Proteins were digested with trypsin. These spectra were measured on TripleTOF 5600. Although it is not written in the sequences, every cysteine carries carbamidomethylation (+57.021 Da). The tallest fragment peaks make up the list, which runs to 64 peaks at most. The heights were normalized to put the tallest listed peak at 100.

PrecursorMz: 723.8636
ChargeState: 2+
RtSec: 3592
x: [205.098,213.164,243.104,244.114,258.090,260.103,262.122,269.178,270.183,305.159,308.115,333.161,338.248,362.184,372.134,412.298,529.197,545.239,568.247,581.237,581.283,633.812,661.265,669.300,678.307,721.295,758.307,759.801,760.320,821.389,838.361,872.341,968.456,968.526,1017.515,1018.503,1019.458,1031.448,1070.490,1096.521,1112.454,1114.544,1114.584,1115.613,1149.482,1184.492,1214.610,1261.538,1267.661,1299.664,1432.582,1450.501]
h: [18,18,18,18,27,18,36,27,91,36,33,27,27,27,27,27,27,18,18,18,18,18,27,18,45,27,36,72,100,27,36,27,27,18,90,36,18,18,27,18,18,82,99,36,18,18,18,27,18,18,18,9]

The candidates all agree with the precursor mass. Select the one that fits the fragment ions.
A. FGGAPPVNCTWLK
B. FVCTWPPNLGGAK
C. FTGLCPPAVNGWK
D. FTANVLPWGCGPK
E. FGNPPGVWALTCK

Candidate A: FGGAPPVNCTWLK. Matched b and y ion counts: 7 for A, 1 for B, 2 for C, 1 for D and 2 for E.

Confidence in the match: near certain, 99%
Ion assignments: b2 at 205.098; b3-H2O at 244.114; b3 at 262.122; b4 at 333.161; y6 at 821.389; y8 at 1017.515; y9 at 1114.584; y12 at 1299.664